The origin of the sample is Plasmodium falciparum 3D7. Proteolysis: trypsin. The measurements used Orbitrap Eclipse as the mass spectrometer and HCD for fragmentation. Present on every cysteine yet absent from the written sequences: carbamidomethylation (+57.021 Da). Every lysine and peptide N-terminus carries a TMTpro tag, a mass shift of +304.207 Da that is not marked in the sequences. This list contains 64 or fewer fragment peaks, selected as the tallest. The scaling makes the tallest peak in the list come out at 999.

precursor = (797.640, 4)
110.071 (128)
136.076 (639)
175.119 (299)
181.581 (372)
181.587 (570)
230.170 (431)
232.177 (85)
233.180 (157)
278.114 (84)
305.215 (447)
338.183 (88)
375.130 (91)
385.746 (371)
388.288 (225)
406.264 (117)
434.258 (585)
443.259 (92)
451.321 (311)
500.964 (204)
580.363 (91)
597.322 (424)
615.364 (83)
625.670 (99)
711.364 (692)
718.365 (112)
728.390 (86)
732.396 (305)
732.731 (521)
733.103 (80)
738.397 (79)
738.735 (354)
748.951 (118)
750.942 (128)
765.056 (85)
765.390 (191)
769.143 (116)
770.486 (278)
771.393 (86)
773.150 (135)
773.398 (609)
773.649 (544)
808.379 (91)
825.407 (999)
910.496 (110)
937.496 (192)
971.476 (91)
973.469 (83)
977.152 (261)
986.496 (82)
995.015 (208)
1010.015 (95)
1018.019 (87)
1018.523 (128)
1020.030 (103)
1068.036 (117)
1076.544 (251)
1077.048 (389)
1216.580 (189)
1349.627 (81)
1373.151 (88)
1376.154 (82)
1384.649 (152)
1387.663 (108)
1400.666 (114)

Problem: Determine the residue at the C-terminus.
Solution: Arginine (R)

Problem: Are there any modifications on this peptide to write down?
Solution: Yep: phosphorylation on S13.

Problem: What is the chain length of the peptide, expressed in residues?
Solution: 17 residues.

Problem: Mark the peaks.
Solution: 175.119 is y1 +R | 338.183 is y2 +Y | 770.486 is y3 +K | 385.746 is y3²⁺ | 443.259 is y4²⁺ +D | 986.496 is y10²⁺ | 434.258 is b1 +E | 597.322 is b2 +Y | 711.364 is b3 +N | 825.407 is b4 +N | 1216.580 is b7 +IYD | 750.942 is y7-H3PO4²⁺ | 937.496 is y10-H3PO4²⁺ | 995.015 is y11-H3PO4²⁺ | 1076.544 is y12-H3PO4²⁺ | 808.379 is b4-NH3 | 406.264 is a1 | 773.150 is parent-H3PO4⁴⁺ | 278.114 is int. YN | 136.076 is imm. Y | 305.215 is intact tag | 1077.048 is y12-H3PO4²⁺+i

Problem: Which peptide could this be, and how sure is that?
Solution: EYNNIYDEEDNKS(ph)DKYR
Estimated confidence: confident, 99%
Other contenders: none